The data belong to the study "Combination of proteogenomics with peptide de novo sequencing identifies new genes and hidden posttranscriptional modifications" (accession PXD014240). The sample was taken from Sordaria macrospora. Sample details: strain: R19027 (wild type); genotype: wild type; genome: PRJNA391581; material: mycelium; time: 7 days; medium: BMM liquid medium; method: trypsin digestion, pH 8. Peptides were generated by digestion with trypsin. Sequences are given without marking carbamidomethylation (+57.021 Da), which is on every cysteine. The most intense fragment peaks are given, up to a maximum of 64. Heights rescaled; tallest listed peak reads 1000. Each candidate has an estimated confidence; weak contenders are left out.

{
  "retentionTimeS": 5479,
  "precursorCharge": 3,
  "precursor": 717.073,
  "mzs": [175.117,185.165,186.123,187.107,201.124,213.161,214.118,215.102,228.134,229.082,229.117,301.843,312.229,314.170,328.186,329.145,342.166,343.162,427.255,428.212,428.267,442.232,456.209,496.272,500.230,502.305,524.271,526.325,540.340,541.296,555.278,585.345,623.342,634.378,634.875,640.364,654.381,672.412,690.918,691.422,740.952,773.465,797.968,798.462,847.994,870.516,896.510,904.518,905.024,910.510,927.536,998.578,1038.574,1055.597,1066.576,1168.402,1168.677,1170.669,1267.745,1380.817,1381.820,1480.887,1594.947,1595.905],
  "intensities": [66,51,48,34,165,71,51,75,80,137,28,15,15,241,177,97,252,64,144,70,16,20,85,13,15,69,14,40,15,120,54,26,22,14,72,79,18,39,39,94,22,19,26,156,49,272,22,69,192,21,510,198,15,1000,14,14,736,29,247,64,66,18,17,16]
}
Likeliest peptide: [+42.0106]-ADINVDVLVIGAGPTGLGAAKR
How sure: 99%
Calculated mass: 2148.1903 Da; Share of listed intensity explained: 83%; Protein: Amine oxidase domain-containing protein (SMACR_02507, A0A8S8ZV60); Position in protein: 2-23; Taxon: Sordaria macrospora
Identified fragments: y1 = 175.117, y5 = 502.305, y7 = 672.412, y8 = 773.465, y9 = 870.516, y10 = 927.536, y11 = 998.578, y12 = 1055.597, y13 = 1168.677, y14 = 1267.745, y14 2+ = 634.378, y15 = 1380.817, y15 2+ = 690.918, y17 2+ = 797.968, y19 2+ = 904.518, b2 = 229.082, b3 = 342.166, b4 = 456.209, b5 = 555.278, y4-NH3 = 428.267, y10-NH3 = 910.510, y12-NH3 = 1038.574, a3 = 314.170, a4 = 428.212, int(VL-CO) = 185.165, int(NV-CO) = 186.123, int(VD-CO) = 187.107, int(DI-CO) = 201.124, int(VL) = 213.161, int(NV) = 214.118, int(VD) = 215.102, int(IN) = 228.134, int(DI) = 229.117, int(VLV) = 312.229, int(DVL) = 328.186, int(NVD) = 329.145, int(DIN) = 343.162, int(VDVL) = 427.255, int(DINV) = 442.232, y15 isotope = 1381.820